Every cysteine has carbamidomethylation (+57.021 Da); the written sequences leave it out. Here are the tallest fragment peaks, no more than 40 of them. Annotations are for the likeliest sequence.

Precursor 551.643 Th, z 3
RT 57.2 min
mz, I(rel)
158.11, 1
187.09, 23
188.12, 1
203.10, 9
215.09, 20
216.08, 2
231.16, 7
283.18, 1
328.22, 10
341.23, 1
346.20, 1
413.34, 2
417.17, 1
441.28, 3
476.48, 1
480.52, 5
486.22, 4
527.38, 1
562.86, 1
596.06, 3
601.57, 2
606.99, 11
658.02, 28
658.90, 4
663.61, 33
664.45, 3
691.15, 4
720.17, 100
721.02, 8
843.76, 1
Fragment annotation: 486.22 = y4; 606.99 = y10^2+; 663.61 = y11^2+; 720.17 = y12^2+; 480.52 = y12^3+; 215.09 = b2; 328.22 = b3; 441.28 = b4; 187.09 = a2
Assignment: TLILNFNVHDPITR [0.90]
Modifications: none | Elemental formula: C75H121N21O21 | Theoretical neutral mass: 1651.9046 Da | Intensity explained: 71% | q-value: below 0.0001 | Observed mass: 1651.907 Da | Order not shown by the fragments: T1-L2, N5-D10, P11-R14

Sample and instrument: Biological source: Cutibacterium granulosum DSM 20700. Cleavage enzyme: trypsin. The spectra come from Orbitrap Fusion Lumos, and fragmentation was by CID. Fragments were measured at unit resolution, so match them within 0.5 m/z.